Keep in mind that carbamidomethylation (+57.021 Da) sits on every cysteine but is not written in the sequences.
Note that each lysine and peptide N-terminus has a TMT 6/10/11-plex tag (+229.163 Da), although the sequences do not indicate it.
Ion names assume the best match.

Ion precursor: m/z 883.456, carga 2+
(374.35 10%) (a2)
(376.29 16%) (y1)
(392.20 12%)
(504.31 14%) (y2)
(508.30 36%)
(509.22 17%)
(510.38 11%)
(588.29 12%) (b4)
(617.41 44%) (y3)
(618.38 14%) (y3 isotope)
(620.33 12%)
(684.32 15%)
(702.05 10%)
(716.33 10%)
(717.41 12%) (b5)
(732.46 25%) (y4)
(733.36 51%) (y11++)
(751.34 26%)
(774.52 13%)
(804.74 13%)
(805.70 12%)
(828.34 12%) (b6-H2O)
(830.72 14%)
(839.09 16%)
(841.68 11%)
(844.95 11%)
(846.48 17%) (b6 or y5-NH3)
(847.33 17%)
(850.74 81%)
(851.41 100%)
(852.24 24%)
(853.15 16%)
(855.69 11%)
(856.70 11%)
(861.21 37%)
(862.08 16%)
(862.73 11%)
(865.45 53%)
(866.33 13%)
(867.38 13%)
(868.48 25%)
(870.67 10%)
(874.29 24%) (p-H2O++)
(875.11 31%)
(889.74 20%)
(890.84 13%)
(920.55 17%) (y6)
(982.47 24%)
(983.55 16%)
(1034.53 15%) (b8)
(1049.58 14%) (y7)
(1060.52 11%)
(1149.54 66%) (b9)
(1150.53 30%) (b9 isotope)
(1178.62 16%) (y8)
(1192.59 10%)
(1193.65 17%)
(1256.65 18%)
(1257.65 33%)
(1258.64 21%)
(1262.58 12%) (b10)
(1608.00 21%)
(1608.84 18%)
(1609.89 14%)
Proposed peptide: ATGEEEGMDIQK
Probability correct: 0.99
Other possibilities: nothing close
Modified residues: only the fixed ones | Formula: C68[13C]8H126N16[15N]2O27S | Monoisotopic mass: 1764.8970 Da | Backbone bonds with an ion: 8 of 11 | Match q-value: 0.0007 | Measured neutral mass: 1764.897 Da

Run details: Organism(s): Homo sapiens. Sample details: material: GFP-trap pulldown from cultured cells; treatment: GFP-trap pull-down; method: TMT 10plex, high-pH fractionated, SPS-MS3, Proteome Discoverer result file. Proteins were proteolysed with trypsin. The peptide ions were fragmented by CID. Low-resolution MS/MS; allow 0.5 m/z on fragment masses.